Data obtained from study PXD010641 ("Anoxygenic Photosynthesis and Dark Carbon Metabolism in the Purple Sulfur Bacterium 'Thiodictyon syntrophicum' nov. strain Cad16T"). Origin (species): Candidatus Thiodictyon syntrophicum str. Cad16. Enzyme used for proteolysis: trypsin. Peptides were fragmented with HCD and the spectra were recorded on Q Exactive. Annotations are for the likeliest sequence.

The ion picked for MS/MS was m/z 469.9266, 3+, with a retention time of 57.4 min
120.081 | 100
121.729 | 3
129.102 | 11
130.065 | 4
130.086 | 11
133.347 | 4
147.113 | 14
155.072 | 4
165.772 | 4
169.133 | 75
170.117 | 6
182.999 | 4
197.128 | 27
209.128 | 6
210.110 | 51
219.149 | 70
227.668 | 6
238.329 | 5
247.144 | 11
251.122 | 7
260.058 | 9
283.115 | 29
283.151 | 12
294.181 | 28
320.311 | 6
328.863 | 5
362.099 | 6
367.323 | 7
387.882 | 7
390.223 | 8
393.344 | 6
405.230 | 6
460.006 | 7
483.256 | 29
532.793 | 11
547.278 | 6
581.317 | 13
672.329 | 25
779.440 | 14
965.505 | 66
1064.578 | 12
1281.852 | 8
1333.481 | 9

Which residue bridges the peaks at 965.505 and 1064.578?
Observed 99.073, residue mass 99.068, matched to valine (V).

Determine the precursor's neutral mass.
The value is 1406.758 Da, the product of (m/z − 1.00728) and 3.

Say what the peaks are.
- immonium F, 120.081
- y1-H2O, 129.102
- y1-NH3, 130.086
- y1, 147.113
- internal VP-CO, 169.133
- internal VP, 197.128
- a2, 219.149
- b2, 247.144
- y2, 294.181
- y10+++, 387.882
- y6++, 390.223
- y8++, 483.256
- y9++, 532.793
- y10++, 581.317
- y6, 779.440
- y8, 965.505
- y9, 1064.578

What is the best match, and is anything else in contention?
FVPVADTIRDFK
ID confidence: 0.99
Could also be: n/a